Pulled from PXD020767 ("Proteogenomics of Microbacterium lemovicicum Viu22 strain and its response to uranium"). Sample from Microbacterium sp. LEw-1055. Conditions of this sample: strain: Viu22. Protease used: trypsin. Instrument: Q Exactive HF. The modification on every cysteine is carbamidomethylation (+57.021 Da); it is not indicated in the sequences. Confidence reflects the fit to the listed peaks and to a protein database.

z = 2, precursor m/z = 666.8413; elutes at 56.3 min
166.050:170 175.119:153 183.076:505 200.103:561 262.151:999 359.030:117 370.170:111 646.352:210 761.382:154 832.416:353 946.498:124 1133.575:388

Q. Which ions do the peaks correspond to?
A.
y1: 175.12
b2-NH3: 183.08
b2: 200.10
y2: 262.15
b4-H2O: 370.17
y6: 646.35
y7: 761.38
y8: 832.42
y11: 1133.58

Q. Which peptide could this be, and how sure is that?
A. AQSTLADVVADSR
Confidence: very strong, 99%
Next best: -

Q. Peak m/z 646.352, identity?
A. The identity of the m/z 646.352 peak is y6: the last 6 residues (VVADSR), charge 1+.

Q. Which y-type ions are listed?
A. y1, y2, y6, y7, y8 and y11.

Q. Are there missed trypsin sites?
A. Missed cleavages: none.